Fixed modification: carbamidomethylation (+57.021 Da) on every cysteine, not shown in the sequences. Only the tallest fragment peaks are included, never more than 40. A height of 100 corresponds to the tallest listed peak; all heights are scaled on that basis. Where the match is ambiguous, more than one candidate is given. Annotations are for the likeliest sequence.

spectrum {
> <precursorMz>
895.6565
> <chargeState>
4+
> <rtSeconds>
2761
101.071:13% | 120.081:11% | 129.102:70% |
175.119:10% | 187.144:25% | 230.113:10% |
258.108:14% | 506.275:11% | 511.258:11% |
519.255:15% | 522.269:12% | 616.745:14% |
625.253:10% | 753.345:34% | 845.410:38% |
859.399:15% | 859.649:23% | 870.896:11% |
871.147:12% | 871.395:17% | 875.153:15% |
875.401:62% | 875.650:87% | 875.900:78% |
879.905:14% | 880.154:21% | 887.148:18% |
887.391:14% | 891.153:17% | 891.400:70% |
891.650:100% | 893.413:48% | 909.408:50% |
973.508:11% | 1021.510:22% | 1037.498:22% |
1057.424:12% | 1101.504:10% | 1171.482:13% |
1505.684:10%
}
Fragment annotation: 175.119 -> y(1), 522.269 -> y(4), 909.408 -> y(8), 1037.498 -> y(9), 519.255 -> y(9)^2+, 258.108 -> b(2), 625.253 -> b(9)^2+, 845.410 -> y(8)-CH4SO, 973.508 -> y(9)-CH4SO, 616.745 -> b(9)-NH3^2+, 1057.424 -> b(16)-NH3^2+, 1171.482 -> b(18)-NH3^2+, 101.071 -> a(1), 230.113 -> a(2), 891.153 -> parent-H2O^4+, 891.400 -> parent-NH3^4+, 891.650 -> parent-NH3^4+ iso1
Match: QEMM(ox)EYRHQIQSYTCEIDALKGTNDSLM(ox)R
Confidence: very low, 25%
Next best: QEM(ox)MEYRHQIQSYTCEIDALKGTNDSLM(ox)R (very low, 25%); QEM(ox)M(ox)EYRHQIQSYTCEIDALKGTNDSLMR (very low, 10%)
These differ only in where the modification sits.
Measured neutral mass: 3578.597 Da

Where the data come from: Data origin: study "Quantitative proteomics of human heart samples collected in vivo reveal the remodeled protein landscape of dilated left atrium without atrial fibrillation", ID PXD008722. Organism(s): Homo sapiens. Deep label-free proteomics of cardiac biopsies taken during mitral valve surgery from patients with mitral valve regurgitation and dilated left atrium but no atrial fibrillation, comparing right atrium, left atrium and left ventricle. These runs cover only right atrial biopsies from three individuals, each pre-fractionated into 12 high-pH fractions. The sample: material: right atrium biopsy; clinical group: mitral valve regurgitation; fraction: 10. For digestion, trypsin was used. Instrument: Q Exactive (fragmentation by HCD).